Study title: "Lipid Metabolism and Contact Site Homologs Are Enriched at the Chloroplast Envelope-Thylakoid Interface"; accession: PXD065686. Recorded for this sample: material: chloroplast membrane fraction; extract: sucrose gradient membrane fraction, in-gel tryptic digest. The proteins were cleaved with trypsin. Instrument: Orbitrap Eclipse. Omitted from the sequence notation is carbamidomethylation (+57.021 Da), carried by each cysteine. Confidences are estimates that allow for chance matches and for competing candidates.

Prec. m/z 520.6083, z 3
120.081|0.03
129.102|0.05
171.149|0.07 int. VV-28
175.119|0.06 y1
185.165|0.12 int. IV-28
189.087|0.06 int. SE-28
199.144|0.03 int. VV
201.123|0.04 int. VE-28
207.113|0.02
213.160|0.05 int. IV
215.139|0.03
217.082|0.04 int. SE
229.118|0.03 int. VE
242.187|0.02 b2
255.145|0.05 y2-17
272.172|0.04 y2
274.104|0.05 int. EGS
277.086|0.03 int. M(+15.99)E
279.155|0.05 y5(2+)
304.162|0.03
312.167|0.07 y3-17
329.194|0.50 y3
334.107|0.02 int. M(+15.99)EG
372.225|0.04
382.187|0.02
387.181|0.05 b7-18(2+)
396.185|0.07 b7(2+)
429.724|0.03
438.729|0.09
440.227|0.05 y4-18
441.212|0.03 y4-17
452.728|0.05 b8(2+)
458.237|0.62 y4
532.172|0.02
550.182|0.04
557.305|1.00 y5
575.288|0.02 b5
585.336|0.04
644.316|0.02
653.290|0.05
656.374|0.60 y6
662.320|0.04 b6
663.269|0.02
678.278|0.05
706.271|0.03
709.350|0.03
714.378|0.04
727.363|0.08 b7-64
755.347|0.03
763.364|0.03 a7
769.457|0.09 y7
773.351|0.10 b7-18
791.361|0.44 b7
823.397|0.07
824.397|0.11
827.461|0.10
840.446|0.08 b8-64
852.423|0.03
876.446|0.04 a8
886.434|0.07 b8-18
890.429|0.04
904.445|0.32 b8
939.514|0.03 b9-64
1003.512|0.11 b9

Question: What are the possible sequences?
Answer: {"LKM(+15.99)EGSEIVVEGPR": "confident, 99%"}

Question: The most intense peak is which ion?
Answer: m/z 557.305 represents y5, namely the last 5 residues (VEGPR), charge 1+.

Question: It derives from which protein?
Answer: PGR5-like protein 1A (KIW84_042086, A0A9D4XBN5, Pisum sativum), residues 202 to 215.